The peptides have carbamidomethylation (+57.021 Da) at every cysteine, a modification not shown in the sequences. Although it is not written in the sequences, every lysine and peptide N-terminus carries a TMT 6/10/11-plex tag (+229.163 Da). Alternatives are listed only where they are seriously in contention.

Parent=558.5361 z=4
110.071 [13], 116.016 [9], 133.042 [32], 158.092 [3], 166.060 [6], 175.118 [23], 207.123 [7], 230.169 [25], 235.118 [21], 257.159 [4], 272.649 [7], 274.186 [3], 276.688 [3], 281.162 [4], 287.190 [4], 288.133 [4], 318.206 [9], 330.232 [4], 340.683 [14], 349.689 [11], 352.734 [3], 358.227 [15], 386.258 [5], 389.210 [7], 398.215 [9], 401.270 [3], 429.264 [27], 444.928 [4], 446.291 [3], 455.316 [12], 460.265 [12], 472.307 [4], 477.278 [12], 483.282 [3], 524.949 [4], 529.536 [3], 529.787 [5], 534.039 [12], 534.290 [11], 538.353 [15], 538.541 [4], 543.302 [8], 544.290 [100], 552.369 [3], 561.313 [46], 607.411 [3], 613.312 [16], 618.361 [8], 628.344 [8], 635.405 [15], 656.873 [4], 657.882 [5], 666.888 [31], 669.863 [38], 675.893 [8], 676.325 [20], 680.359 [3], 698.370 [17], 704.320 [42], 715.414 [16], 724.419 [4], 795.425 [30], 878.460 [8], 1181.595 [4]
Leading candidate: GAADCPPKT(ph)PHTWVR, probability 99%
Formula: C90[13C]8H154N25[15N]2O28PS
Monoisotopic mass: 2230.1124 Da
Bonds covered: 12 of 14
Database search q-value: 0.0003
Source protein: Tektin (CHLREDRAFT_24358, A8J8F6)
Species: Chlamydomonas reinhardtii
Marked peaks: b4 544.290 | y4 561.313 | b5 704.320 | b9-H3PO4++ 669.863 | imm C(cam) 133.042 | y9-H3PO4++ 666.888 | y6 795.425 | b3 429.264 | intact tag 230.169 | y1 175.118 | internal PH 235.118 | a5 676.325 | y5 698.370 | y10-H3PO4++ 715.414 | b2 358.227 | y5-H2O++ 340.683 | imm H 110.071 | internal PK 455.316 | y3 460.265 | prec-H3PO4++++ 534.039 | prec-H3PO4++++ isotope 534.290 | y5++ 349.689 | y6++ 398.215 | y7-H3PO4 878.460 | y4-H2O 543.302 | y8-H3PO4++ 618.361 | b8++ 628.344 | y6-H2O++ 389.210 | y4-NH3++ 272.649 | internal PH-CO 207.123 | y2-NH3 257.159 | y4++ 281.162 | a2 330.232 | internal TW 288.133 | b1 287.190 | a3 401.270 | y5-H2O 680.359 | y1-NH3 158.092 | internal PPK 552.369 | y2 274.186

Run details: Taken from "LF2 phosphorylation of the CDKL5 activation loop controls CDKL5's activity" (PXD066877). This one is from Chlamydomonas reinhardtii. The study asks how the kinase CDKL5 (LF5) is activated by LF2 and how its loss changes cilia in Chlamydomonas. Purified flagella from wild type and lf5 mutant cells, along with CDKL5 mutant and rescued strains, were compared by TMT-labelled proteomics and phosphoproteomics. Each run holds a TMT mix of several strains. Conditions of this sample: method: TMT 6-plex, Q Exactive Plus. The protein sample was treated with trypsin for digestion. Fragmentation was carried out by HCD.